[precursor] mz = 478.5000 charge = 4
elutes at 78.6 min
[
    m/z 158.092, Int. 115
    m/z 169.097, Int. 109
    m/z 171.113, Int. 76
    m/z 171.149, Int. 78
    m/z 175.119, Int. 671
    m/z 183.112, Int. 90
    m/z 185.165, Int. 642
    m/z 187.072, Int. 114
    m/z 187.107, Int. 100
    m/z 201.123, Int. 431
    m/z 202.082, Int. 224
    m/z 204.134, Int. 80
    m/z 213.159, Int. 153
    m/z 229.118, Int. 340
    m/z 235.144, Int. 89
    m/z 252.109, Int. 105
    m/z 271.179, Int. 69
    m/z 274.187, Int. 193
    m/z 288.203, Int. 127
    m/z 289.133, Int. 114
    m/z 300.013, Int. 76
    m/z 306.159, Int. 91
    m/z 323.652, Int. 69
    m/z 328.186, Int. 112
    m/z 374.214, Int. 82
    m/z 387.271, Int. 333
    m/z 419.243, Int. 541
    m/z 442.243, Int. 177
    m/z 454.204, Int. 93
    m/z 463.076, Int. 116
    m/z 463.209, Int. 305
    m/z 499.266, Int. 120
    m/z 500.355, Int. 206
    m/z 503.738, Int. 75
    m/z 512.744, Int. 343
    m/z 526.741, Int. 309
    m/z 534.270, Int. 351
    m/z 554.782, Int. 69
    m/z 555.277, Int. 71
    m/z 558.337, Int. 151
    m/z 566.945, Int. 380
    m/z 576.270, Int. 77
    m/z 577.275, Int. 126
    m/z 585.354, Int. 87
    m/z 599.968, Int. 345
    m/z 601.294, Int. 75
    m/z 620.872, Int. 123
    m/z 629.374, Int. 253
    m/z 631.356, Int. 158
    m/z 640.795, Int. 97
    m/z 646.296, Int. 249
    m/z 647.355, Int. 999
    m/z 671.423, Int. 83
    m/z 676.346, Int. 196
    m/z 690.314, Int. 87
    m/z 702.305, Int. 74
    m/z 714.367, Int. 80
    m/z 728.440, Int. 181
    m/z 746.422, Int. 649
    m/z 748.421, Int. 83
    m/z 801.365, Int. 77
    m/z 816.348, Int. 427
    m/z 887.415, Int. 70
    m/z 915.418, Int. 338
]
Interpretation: LVERDTAEGGHVLDLMR, very strong
Mods: none
Elemental formula: C80H135N25O27S
Bond coverage: 10 of 16
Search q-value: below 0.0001
Protein: Chromosome partition protein Smc (smc, Q5LNH7)
Protein positions: 502-518
Measured neutral mass: 1909.971 Da
Marked peaks: 175.119 y1, 306.159 y2, 419.243 y3, 534.270 y4, 647.355 y5, 746.422 y6, 442.243 y7²⁺, 499.266 y9²⁺, 566.945 y15³⁺, 599.968 y16³⁺, 213.159 b2, 158.092 y1-NH3, 289.133 y2-NH3, 554.782 y10-H2O²⁺, 555.277 y10-NH3²⁺, 185.165 a2, 187.072 EG internal, 201.123 VE-CO internal, 229.118 VE internal, 252.109 GGH internal, 328.186 VLD internal

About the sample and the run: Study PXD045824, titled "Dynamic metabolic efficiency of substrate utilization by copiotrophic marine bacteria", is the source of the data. The study covers Alteromonas macleodii and Ruegeria pomeroyi DSS-3. Recorded for this sample: strain: DSS-3; material: cells; medium: acetate. The protein sample was treated with trypsin for digestion. The peptides were measured on Orbitrap Fusion.